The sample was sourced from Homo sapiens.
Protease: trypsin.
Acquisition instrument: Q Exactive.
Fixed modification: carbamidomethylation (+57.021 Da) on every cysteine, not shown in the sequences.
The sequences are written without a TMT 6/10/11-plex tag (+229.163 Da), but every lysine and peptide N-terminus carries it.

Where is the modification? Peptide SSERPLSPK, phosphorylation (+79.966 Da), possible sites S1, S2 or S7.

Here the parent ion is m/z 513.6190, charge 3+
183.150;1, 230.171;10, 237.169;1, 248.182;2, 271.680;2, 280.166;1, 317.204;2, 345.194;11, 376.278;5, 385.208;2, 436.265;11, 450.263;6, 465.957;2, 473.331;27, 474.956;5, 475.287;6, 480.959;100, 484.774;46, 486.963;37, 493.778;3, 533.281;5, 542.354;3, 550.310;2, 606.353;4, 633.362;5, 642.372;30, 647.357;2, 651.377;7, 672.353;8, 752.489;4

So it is S7: SSERPLS[+79.9663]PK. The assignment to S7 agrees with b4++ at 345.194, b6++ at 450.263 and b3 at 533.281, while the assignment to S2 does not. The observation of b4++ at 345.194, b6++ at 450.263 and b3 at 533.281 is consistent with S7 and inconsistent with S1.

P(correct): 99%
What each peak is:
- 230.17: tag ion
- 237.17: y2++
- 271.68: y3-H3PO4++
- 317.20: b1
- 345.19: b4++
- 376.28: y1
- 385.21: b5-NH3++
- 450.26: b6++
- 473.33: y2
- 480.96: parent-H3PO4+++
- 484.77: b7-H3PO4++
- 533.28: b3
- 542.35: y3-H3PO4
- 672.35: b4-NH3
- 752.49: y5-H3PO4